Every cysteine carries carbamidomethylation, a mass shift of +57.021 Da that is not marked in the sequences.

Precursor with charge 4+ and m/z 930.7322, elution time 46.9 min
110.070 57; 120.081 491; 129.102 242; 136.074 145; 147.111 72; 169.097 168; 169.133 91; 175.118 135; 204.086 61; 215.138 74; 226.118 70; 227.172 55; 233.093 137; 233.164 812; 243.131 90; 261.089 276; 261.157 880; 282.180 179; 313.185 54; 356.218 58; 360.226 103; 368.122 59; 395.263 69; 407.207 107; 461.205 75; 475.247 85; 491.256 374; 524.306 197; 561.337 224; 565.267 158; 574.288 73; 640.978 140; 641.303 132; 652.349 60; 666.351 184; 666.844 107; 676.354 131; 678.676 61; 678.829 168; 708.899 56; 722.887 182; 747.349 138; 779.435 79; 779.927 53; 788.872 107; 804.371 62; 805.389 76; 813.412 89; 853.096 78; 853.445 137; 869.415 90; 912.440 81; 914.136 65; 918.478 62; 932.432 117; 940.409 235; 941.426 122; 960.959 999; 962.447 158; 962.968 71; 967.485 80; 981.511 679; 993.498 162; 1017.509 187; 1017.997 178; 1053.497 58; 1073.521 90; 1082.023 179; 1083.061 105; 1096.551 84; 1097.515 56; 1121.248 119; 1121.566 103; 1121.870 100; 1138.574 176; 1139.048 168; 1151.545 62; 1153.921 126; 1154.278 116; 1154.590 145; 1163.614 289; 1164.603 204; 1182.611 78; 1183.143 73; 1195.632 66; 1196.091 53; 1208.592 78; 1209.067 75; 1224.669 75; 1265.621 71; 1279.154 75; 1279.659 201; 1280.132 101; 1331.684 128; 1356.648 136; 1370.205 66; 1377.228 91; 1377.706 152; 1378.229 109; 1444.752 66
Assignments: 175.118 is y1; 561.337 is y5; 676.354 is y6; 813.412 is y7; 407.207 is y7^2; 981.511 is y9; 491.256 is y9^2; 1096.551 is y10; 1356.648 is y12; 678.829 is y12^2; 747.349 is y13^2; 912.440 is y16^2; 960.959 is y17^2; 640.978 is y17^3; 1017.509 is y18^2; 678.676 is y18^3; 1082.023 is y19^2; 1138.574 is y20^2; 1279.154 is y23^2; 853.096 is y23^3; 1377.228 is y25^2; 918.478 is y25^3; 1153.921 is y31^3; 261.157 is b2; 360.226 is b3; 475.247 is b4; 967.485 is b8; 1163.614 is b10; 1331.684 is b12; 666.351 is b12^2; 722.887 is b13^2; 779.435 is b14^2; 1182.611 is b21^2; 1370.205 is b24^2; 1073.521 is y19-NH3^2; 233.164 is a2; 169.097 is int(PA); 215.138 is int(LE-CO); 243.131 is int(LE); 282.180 is int(PAI); 313.185 is int(PSK); 356.218 is int(ILE); 395.263 is int(PAIL); 524.306 is int(PAILE); 565.267 is int(PSKDH); 110.070 is imm. H; 120.081 is imm. F; 136.074 is imm. Y; 1279.659 is y23^2+i
Call: FLVDSYNKPVPAILEIPSKDHPYDPAHDSVLSR
Confidence: 99%
Modified residues: none | Chemical formula: C170H259N43O51 | Share of listed intensity explained: 64% | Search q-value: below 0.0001 | Protein: V-type proton ATPase subunit F (VHA-F, Q9ZQX4) | Precursor neutral mass: 3718.900 Da | Order not shown by the fragments: F1-L2, S5-K8, P9-V10, P11-A12, S18-D20, P22-Y23, P25-A26, S29-S32

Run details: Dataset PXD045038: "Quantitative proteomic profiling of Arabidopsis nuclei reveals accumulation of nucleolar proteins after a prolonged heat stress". The sample was taken from Arabidopsis thaliana. Sample conditions: strain: Col-0; material: seedling nuclei; time: 15-day-old seedlings; medium: MS medium with 1% sucrose; extract: nuclear protein extract. The proteins underwent trypsin digestion. Instrument for these spectra: Q Exactive Plus.